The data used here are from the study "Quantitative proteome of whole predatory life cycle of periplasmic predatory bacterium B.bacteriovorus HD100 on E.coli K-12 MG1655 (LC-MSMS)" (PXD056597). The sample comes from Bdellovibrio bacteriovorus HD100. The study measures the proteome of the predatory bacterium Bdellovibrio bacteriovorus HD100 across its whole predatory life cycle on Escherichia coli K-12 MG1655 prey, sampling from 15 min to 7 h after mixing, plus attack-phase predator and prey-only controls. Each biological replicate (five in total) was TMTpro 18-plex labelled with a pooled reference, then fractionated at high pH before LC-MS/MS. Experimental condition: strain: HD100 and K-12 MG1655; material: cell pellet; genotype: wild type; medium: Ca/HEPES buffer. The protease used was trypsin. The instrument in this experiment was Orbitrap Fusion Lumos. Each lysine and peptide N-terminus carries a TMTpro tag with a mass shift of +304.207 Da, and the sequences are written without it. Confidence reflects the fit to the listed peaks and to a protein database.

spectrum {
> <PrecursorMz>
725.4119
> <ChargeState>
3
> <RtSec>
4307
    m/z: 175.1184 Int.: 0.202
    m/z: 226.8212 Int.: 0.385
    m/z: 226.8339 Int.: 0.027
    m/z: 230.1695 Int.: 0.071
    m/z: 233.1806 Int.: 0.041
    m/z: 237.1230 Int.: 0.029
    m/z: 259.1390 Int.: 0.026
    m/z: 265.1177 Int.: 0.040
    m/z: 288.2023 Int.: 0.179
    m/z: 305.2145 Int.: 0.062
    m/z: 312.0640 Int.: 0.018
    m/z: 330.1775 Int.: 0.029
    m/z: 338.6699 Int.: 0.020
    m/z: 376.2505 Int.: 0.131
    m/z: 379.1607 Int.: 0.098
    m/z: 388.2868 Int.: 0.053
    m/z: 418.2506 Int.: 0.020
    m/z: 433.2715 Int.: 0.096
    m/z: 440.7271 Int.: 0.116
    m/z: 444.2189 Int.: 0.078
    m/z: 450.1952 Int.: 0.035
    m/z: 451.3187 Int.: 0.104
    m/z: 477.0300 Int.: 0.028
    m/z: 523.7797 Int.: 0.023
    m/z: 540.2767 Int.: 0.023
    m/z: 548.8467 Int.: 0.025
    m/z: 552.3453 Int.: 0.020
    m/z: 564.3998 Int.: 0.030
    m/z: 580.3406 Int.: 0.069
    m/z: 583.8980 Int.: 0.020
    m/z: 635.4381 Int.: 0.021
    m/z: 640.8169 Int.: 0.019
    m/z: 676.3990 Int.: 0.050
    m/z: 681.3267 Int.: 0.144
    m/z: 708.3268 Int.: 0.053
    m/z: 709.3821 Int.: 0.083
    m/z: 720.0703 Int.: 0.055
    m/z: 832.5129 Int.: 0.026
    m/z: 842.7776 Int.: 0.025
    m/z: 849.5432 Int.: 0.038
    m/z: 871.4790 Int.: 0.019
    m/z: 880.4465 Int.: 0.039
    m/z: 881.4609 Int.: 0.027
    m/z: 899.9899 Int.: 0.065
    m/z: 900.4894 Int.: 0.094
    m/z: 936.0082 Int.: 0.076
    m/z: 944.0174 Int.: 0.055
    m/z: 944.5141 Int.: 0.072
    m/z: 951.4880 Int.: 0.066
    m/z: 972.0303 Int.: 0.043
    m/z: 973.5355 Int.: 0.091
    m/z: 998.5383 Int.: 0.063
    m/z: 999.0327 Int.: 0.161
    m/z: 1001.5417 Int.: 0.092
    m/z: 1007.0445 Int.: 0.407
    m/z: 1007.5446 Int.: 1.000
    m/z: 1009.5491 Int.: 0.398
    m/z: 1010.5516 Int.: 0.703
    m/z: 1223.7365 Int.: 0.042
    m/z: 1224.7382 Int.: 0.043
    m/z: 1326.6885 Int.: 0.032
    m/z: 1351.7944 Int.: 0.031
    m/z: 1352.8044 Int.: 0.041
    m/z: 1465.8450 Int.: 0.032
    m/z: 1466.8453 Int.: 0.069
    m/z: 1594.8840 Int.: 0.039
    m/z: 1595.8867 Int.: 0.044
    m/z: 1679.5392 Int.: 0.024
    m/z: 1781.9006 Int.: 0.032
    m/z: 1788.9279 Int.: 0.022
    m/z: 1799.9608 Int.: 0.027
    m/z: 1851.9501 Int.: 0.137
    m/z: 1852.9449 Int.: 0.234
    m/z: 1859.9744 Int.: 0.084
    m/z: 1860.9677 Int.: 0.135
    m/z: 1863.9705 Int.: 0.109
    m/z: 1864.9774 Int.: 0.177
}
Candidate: AGFENGAQFVKELR (confidence 0.99)
Mods: only the fixed ones
Theoretical neutral mass: 2173.2141 Da
Precursor error: -0.1 ppm
Explained intensity: 22%
Source protein: Large ribosomal subunit protein uL3 (rplC, Q6MJ15)
Observed mass: 2173.214 Da
Order not shown by the fragments: Q8-V10, K11-E12
Marked peaks:
| m/z | ion |
|---|---|
| 175.1184 | y1+ |
| 288.2023 | y2+ |
| 305.2145 | cleaved tag |
| 376.2505 | b1+ |
| 433.2715 | b2+ |
| 552.3453 | a3+ |
| 580.3406 | b3+ |
| 676.3990 | y9++ |
| 709.3821 | b4+ |
| 832.5129 | y4-NH3+ |
| 849.5432 | y4+ |
| 871.4790 | y12++ |
| 880.4465 | b6+ |
| 899.9899 | y13++ |
| 900.4894 | y13++ isotope |
| 944.0174 | b12++ |
| 944.5141 | b12++ isotope |
| 951.4880 | b7+ |
| 1223.7365 | y7+ |
| 1224.7382 | y7+ isotope |
| 1351.7944 | y9+ |
| 1352.8044 | y9+ isotope |
| 1465.8450 | y10+ |
| 1594.8840 | y11+ |
| 1595.8867 | y11+ isotope |